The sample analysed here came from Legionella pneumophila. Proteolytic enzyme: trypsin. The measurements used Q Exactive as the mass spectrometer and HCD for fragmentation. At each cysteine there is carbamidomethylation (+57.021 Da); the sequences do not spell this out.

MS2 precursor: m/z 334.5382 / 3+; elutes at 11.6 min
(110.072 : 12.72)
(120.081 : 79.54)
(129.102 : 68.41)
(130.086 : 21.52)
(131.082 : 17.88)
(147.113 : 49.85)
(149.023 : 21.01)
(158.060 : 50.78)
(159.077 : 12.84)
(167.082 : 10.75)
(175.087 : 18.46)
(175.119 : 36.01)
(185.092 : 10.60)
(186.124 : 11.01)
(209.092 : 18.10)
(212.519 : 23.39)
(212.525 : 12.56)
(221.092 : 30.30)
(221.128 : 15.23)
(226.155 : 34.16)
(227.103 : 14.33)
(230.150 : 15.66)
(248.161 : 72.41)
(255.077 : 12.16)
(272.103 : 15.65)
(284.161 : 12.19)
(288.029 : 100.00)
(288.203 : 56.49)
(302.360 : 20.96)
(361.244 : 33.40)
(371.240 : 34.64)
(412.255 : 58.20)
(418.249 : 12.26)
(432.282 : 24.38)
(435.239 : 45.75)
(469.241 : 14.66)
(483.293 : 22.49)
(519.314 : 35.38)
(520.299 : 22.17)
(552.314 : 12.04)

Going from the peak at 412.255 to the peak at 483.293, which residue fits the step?
Spacing 71.038 -> alanine (A), residue mass 71.037.

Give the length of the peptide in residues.
It contains 10 residues.

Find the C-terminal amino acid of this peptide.
Lysine, i.e. K.

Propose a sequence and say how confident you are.
KPSVASAITK, high

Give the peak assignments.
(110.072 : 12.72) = ?
(120.081 : 79.54) = ?
(129.102 : 68.41) = y1-H2O
(130.086 : 21.52) = y1-NH3
(131.082 : 17.88) = ?
(147.113 : 49.85) = y1
(149.023 : 21.01) = ?
(158.060 : 50.78) = ?
(159.077 : 12.84) = ?
(167.082 : 10.75) = ?
(175.087 : 18.46) = ?
(175.119 : 36.01) = ?
(185.092 : 10.60) = ?
(186.124 : 11.01) = ?
(209.092 : 18.10) = ?
(212.519 : 23.39) = ?
(212.525 : 12.56) = ?
(221.092 : 30.30) = ?
(221.128 : 15.23) = ?
(226.155 : 34.16) = b2
(227.103 : 14.33) = ?
(230.150 : 15.66) = y2-H2O
(248.161 : 72.41) = y2
(255.077 : 12.16) = ?
(272.103 : 15.65) = ?
(284.161 : 12.19) = internal PSV
(288.029 : 100.00) = ?
(288.203 : 56.49) = ?
(302.360 : 20.96) = ?
(361.244 : 33.40) = y3
(371.240 : 34.64) = ?
(412.255 : 58.20) = b4
(418.249 : 12.26) = ?
(432.282 : 24.38) = y4
(435.239 : 45.75) = ?
(469.241 : 14.66) = ?
(483.293 : 22.49) = b5
(519.314 : 35.38) = y5
(520.299 : 22.17) = ?
(552.314 : 12.04) = b6-H2O

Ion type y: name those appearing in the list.
y1, y2, y3, y4 and y5.

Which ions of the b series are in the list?
b2, b4 and b5.

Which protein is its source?
Acyl-coenzyme A dehydrogenase (C3928_02155, A0A2S6F714), residues 444 to 453 (not unique: other genes encoding it, 5).